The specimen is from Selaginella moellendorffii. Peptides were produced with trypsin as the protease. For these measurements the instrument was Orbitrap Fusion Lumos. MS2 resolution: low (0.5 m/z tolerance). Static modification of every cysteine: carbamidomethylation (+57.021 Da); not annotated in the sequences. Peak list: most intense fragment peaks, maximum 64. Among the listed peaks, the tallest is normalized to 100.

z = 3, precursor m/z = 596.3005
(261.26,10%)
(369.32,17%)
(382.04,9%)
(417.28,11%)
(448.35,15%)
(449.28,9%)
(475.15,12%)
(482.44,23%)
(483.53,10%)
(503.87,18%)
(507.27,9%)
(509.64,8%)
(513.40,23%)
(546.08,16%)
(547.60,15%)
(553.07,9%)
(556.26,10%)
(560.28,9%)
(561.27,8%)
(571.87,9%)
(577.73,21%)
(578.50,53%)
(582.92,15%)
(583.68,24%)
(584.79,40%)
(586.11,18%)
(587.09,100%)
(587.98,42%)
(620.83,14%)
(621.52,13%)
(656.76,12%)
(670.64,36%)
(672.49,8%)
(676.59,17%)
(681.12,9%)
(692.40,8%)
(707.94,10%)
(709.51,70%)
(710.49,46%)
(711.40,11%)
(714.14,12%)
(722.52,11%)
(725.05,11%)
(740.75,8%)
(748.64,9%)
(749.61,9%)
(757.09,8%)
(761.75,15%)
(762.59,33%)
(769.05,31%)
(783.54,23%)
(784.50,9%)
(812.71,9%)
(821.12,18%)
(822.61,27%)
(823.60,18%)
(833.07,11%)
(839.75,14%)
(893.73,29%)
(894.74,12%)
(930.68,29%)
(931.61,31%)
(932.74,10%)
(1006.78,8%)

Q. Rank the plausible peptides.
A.
- DRDYLVADYEVSLTK (confidence 0.99)

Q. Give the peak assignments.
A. 417.28 is b7++, 448.35 is y4, 513.40 is y9++, 556.26 is b9++, 620.83 is b10++, 670.64 is b11++, 714.14 is b12++, 762.59 is b6, 821.12 is b14++

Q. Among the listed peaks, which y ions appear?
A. y4 and y9.

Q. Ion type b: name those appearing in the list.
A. b6, b7, b9, b10, b11, b12 and b14.

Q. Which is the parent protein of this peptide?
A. Uncharacterized protein (SELMODRAFT_181697, D8S8M8), residues 24 to 38.

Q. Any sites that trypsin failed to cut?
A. Missed cleavages: 1; C-terminal to R2.